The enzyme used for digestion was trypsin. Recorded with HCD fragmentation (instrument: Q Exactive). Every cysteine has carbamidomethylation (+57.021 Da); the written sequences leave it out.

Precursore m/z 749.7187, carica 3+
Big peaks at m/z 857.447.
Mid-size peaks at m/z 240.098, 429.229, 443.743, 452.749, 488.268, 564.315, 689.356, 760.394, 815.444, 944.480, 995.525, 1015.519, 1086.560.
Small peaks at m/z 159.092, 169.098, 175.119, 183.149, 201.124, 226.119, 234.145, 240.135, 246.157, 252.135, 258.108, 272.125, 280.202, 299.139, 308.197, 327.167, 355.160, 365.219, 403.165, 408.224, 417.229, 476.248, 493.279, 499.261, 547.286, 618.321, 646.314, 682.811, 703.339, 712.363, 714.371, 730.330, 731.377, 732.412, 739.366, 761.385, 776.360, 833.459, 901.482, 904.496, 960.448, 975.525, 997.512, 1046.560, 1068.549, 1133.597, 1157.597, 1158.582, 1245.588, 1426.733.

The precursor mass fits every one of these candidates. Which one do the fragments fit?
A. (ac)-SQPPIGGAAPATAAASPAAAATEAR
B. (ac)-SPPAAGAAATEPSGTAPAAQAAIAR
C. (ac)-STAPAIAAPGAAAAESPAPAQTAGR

(ac)-SQPPIGGAAPATAAASPAAAATEAR, candidate A. Totals of matched b and y ions: 17 for A, 2 for B and 1 for C.

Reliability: secure, 99%
Identified fragments: 169.098 -> int(AP), 175.119 -> y1, 226.119 -> int(QP), 240.098 -> b2-H2O, 240.135 -> int(AAP), 246.157 -> y2, 258.108 -> b2, 308.197 -> int(PPI), 327.167 -> a3, 355.160 -> b3, 365.219 -> int(PPIG), 429.229 -> y9^2+, 476.248 -> y4, 493.279 -> int(PPIGGA), 499.261 -> y11-H2O^2+, 547.286 -> y5, 618.321 -> y6, 689.356 -> y7, 760.394 -> y8, 857.447 -> y9, 944.480 -> y10, 995.525 -> y23^2+, 997.512 -> y11-H2O, 1015.519 -> y11, 1068.549 -> y12-H2O, 1086.560 -> y12, 1157.597 -> y13, 1426.733 -> y16